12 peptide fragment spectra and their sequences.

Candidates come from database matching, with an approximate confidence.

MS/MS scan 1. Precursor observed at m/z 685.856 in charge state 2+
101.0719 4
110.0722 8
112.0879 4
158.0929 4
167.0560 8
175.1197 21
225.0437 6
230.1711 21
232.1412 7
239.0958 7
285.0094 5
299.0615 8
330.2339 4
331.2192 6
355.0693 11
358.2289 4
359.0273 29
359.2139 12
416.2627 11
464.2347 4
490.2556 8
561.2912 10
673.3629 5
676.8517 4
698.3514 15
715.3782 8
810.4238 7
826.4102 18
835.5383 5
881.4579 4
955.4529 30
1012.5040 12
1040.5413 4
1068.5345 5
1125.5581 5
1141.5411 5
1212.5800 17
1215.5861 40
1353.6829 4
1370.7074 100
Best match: (tmt)-EMAHQEIGAR
Estimated confidence: confident
Matched intensity: 65%
Protein match: Translation initiation factor IF-3 (infC, A0AAE5ZCV1)
Neutral mass: 1369.697 Da
Peak annotations: 175.1197 is y1; 416.2627 is y4; 673.3629 is y6; 810.4238 is y7; 881.4579 is y8; 1012.5040 is y9; 359.2139 is b1; 490.2556 is b2; 561.2912 is b3; 698.3514 is b4; 826.4102 is b5; 955.4529 is b6; 1068.5345 is b7; 1125.5581 is b8; 158.0929 is y1-NH3; 331.2192 is a1; 1040.5413 is a7; 676.8517 is prec-H2O++; 1370.7074 is prec; 101.0719 is immonium Q; 110.0722 is immonium H; 112.0879 is immonium R-NH3; 230.1711 is whole tag

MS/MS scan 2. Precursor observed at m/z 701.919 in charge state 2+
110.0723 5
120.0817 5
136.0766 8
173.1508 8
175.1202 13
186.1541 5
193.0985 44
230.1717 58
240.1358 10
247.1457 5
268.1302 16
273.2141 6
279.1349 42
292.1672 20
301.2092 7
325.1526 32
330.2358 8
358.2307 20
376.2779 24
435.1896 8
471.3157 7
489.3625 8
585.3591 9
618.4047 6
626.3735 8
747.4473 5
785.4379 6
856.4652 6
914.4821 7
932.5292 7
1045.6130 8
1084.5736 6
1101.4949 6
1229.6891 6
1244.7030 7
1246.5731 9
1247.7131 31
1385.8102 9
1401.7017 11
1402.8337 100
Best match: (tmt)-QLNAEELK(tmt)
Estimated confidence: confident
Matched intensity: 45%
Protein match: Aminotransferase class I/II-fold pyridoxal phosphate-dependent enzyme (metY2, Q0JZ13)
Neutral mass: 1401.823 Da
Peak annotations: 376.2779 is y1; 489.3625 is y2; 618.4047 is y3; 747.4473 is y4; 932.5292 is y6; 1045.6130 is y7; 358.2307 is b1; 471.3157 is b2; 585.3591 is b3; 785.4379 is b5; 914.4821 is b6; 330.2358 is a1; 1402.8337 is prec; 230.1717 is whole tag

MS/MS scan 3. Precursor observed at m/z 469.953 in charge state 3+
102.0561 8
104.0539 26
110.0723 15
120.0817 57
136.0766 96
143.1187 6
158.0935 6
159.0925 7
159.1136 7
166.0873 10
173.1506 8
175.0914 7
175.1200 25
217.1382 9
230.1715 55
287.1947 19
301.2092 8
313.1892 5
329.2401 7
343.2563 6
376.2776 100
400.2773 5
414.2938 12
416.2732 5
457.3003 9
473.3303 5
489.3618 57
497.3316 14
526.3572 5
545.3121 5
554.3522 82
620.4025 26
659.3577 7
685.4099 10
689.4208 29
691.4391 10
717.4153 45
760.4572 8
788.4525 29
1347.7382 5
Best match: (tmt)-GPLGYAMIK(tmt)
Estimated confidence: confident
Matched intensity: 70%
Protein match: Large ribosomal subunit protein uL13 (rplM, Q0KED9)
Neutral mass: 1406.837 Da
Peak annotations: 376.2776 is y1; 489.3618 is y2; 620.4025 is y3; 691.4391 is y4; 287.1947 is b1; 497.3316 is b3; 554.3522 is b4; 717.4153 is b5; 788.4525 is b6; 526.3572 is a4; 689.4208 is a5; 760.4572 is a6; 104.0539 is immonium M; 136.0766 is immonium Y; 230.1715 is whole tag

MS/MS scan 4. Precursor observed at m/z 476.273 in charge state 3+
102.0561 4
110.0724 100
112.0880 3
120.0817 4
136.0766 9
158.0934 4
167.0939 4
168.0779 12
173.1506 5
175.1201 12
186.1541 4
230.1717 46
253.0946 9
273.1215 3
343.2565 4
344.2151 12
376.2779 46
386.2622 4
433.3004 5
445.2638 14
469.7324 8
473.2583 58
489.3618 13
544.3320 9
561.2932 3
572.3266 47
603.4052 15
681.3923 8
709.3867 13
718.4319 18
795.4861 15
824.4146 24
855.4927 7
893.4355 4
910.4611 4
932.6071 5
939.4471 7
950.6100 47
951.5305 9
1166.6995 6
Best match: (tmt)-NEVHDNIK(tmt)
Estimated confidence: confident
Matched intensity: 72%
Protein match: Ketol-acid reductoisomerase (NADP(+)) (ilvC, Q0KCU2)
Neutral mass: 1425.797 Da
Peak annotations: 376.2779 is y1; 489.3618 is y2; 603.4052 is y3; 718.4319 is y4; 855.4927 is y5; 344.2151 is b1; 473.2583 is b2; 572.3266 is b3; 709.3867 is b4; 824.4146 is b5; 469.7324 is b6++; 445.2638 is a2; 544.3320 is a3; 681.3923 is a4; 253.0946 is internal HD; 102.0561 is immonium E; 110.0724 is immonium H; 230.1717 is whole tag

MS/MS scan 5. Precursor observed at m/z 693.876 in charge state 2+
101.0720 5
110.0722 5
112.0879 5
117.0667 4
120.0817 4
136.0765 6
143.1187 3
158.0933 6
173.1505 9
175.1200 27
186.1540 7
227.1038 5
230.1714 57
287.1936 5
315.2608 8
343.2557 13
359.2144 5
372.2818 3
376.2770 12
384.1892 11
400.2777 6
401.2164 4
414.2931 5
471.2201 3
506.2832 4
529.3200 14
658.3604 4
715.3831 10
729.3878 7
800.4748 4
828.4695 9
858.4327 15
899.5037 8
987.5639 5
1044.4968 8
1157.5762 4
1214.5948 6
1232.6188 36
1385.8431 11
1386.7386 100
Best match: (tmt)-LADEGLASPER
Estimated confidence: confident
Matched intensity: 69%
Protein match: NAD-glutamate dehydrogenase (gudB, Q0KBX7)
Neutral mass: 1385.737 Da
Peak annotations: 175.1200 is y1; 401.2164 is y3; 729.3878 is y7; 858.4327 is y8; 1044.4968 is y10; 343.2557 is b1; 414.2931 is b2; 529.3200 is b3; 658.3604 is b4; 715.3831 is b5; 828.4695 is b6; 899.5037 is b7; 158.0933 is y1-NH3; 384.1892 is y3-NH3; 471.2201 is y4-NH3; 315.2608 is a1; 800.4748 is a6; 1386.7386 is prec; 112.0879 is immonium R-NH3; 230.1714 is whole tag

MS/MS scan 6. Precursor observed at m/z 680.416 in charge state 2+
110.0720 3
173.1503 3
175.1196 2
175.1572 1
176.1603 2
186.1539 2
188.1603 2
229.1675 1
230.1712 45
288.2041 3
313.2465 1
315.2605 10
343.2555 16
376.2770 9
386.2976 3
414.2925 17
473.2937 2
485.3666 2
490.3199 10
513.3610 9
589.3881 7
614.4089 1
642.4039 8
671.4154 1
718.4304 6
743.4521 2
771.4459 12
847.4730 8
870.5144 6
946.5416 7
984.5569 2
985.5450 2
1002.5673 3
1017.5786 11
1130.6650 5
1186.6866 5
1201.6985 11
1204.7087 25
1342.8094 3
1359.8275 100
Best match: (tmt)-LAVEEVNK(tmt)
Estimated confidence: confident
Matched intensity: 80%
Protein match: ABC-type transporter, periplasmic component: HAAT family (livK2, Q0K7B6)
Neutral mass: 1358.817 Da
Peak annotations: 376.2770 is y1; 490.3199 is y2; 589.3881 is y3; 718.4304 is y4; 847.4730 is y5; 946.5416 is y6; 1017.5786 is y7; 343.2555 is b1; 414.2925 is b2; 513.3610 is b3; 642.4039 is b4; 771.4459 is b5; 870.5144 is b6; 984.5569 is b7; 473.2937 is y2-NH3; 315.2605 is a1; 386.2976 is a2; 485.3666 is a3; 614.4089 is a4; 743.4521 is a5; 671.4154 is prec-H2O++; 1359.8275 is prec; 230.1712 is whole tag

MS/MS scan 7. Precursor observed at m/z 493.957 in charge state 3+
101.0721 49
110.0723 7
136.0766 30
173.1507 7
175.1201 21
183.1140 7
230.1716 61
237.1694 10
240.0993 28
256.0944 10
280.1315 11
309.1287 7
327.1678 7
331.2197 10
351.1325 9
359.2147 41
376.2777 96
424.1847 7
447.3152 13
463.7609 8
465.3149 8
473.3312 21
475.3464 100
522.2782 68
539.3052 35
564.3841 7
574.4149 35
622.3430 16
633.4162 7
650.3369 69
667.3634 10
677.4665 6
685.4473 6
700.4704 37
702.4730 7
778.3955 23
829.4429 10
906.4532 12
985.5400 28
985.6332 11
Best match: (tmt)-EYQQQVVK(tmt)
Estimated confidence: confident
Matched intensity: 65%
Protein match: Serine hydroxymethyltransferase (glyA, Q0K7W0)
Neutral mass: 1478.849 Da
Peak annotations: 376.2777 is y1; 475.3464 is y2; 574.4149 is y3; 702.4730 is y4; 359.2147 is b1; 522.2782 is b2; 650.3369 is b3; 778.3955 is b4; 906.4532 is b5; 685.4473 is y4-NH3; 331.2197 is a1; 622.3430 is a3; 101.0721 is immonium Q; 136.0766 is immonium Y; 230.1716 is whole tag

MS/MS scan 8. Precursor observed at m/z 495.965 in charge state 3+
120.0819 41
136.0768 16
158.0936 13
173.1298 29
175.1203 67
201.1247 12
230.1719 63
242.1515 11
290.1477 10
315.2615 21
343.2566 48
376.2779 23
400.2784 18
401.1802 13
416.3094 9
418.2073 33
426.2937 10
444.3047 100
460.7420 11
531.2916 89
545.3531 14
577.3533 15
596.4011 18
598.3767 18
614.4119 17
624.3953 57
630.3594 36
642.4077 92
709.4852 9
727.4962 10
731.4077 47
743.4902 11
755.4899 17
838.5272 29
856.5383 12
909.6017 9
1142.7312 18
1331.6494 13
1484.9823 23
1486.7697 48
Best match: (tmt)-LTPTLTVLQDR
Estimated confidence: confident
Matched intensity: 74%
Protein match: Phosphogluconate dehydratase (edd2, Q0JY25)
Neutral mass: 1484.873 Da
Peak annotations: 175.1203 is y1; 290.1477 is y2; 418.2073 is y3; 531.2916 is y4; 630.3594 is y5; 731.4077 is y6; 343.2566 is b1; 444.3047 is b2; 642.4077 is b4; 755.4899 is b5; 856.5383 is b6; 158.0936 is y1-NH3; 401.1802 is y3-NH3; 426.2937 is b2-H2O; 624.3953 is b4-H2O; 838.5272 is b6-H2O; 315.2615 is a1; 416.3094 is a2; 614.4119 is a4; 727.4962 is a5; 173.1298 is internal TV-CO; 201.1247 is internal TV; 242.1515 is internal LQ; 230.1719 is whole tag

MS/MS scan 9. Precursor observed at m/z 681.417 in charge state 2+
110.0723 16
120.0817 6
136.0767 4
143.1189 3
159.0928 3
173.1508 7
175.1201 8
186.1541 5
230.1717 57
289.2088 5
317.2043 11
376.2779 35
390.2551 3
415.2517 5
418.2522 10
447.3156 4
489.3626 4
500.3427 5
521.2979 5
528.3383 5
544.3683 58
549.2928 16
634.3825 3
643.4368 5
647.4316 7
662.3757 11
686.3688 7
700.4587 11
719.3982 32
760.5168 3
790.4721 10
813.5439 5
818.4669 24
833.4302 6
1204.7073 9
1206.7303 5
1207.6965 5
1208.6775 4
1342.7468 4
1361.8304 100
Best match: (tmt)-STMLGVPAK(tmt)
Estimated confidence: confident
Matched intensity: 77%
Protein match: CinA family protein (H16_A3156, Q0K6Z0)
Neutral mass: 1360.819 Da
Peak annotations: 376.2779 is y1; 447.3156 is y2; 544.3683 is y3; 643.4368 is y4; 700.4587 is y5; 813.5439 is y6; 317.2043 is b1; 418.2522 is b2; 549.2928 is b3; 662.3757 is b4; 719.3982 is b5; 818.4669 is b6; 289.2088 is a1; 390.2551 is a2; 521.2979 is a3; 634.3825 is a4; 790.4721 is a6; 1361.8304 is prec; 230.1717 is whole tag

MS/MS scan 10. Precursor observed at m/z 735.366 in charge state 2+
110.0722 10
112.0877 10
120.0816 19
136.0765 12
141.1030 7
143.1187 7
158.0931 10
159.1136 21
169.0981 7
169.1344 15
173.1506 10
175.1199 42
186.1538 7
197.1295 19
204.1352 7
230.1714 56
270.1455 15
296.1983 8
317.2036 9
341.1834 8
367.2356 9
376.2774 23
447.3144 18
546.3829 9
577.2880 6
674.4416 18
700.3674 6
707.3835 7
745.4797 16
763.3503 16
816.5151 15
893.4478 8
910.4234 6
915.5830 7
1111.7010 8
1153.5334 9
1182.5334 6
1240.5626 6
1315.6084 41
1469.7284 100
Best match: (tmt)-SMEGEFSNAIR
Estimated confidence: confident
Matched intensity: 48%
Protein match: tRNA modification GTPase MnmE (mnmE, Q0KFG6)
Neutral mass: 1468.717 Da
Peak annotations: 175.1199 is y1; 707.3835 is y6; 893.4478 is y8; 1153.5334 is y10; 317.2036 is b1; 577.2880 is b3; 763.3503 is b5; 910.4234 is b6; 1182.5334 is b9; 158.0931 is y1-NH3; 1469.7284 is prec; 112.0877 is immonium R-NH3; 120.0816 is immonium F; 230.1714 is whole tag

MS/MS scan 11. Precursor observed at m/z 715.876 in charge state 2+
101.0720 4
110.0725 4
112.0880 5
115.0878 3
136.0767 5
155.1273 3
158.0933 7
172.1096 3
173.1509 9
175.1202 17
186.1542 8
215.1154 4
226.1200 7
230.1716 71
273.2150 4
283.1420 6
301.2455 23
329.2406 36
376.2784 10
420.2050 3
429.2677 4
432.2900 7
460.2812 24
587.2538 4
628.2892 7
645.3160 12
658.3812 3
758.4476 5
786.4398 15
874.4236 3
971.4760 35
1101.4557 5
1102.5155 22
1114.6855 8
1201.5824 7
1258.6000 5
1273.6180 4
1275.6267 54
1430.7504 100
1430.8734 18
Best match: (tmt)-VMPTQPQGMGR
Estimated confidence: confident
Matched intensity: 71%
Protein match: Thiamine monophosphate synthase (thiE, Q0KF30)
Neutral mass: 1429.737 Da
Peak annotations: 175.1202 is y1; 420.2050 is y4; 645.3160 is y6; 874.4236 is y8; 971.4760 is y9; 1102.5155 is y10; 329.2406 is b1; 460.2812 is b2; 658.3812 is b4; 786.4398 is b5; 158.0933 is y1-NH3; 215.1154 is y2-NH3; 628.2892 is y6-NH3; 301.2455 is a1; 432.2900 is a2; 758.4476 is a5; 1430.7504 is prec; 283.1420 is internal PQG; 101.0720 is immonium Q; 112.0880 is immonium R-NH3; 230.1716 is whole tag

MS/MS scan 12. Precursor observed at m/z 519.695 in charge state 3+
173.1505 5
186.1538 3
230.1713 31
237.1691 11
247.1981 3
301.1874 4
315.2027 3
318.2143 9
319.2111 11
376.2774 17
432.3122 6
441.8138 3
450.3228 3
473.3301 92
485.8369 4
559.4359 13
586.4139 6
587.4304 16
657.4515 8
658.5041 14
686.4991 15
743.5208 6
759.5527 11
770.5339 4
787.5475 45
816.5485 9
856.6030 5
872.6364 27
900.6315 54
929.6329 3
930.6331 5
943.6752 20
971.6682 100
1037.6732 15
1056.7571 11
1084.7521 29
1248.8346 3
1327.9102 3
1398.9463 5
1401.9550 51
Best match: (tmt)-K(tmt)VTLAIPK(tmt)
Estimated confidence: confident
Matched intensity: 77%
Protein match: Trigger factor (tig, Q0KBK5)
Neutral mass: 1556.063 Da
Peak annotations: 376.2774 is y1; 473.3301 is y2; 237.1691 is y2++; 586.4139 is y3; 657.4515 is y4; 770.5339 is y5; 587.4304 is b1; 686.4991 is b2; 787.5475 is b3; 900.6315 is b4; 971.6682 is b5; 1084.7521 is b6; 441.8138 is b4-H2O++; 559.4359 is a1; 658.5041 is a2; 759.5527 is a3; 872.6364 is a4; 943.6752 is a5; 1056.7571 is a6; 230.1713 is whole tag

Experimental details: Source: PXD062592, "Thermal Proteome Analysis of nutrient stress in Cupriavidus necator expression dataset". Origin (species): Cupriavidus necator H16. Digest: trypsin. The measurements were made on Q Exactive. Fragments with a clear isotope pattern were recalculated as singly charged ions.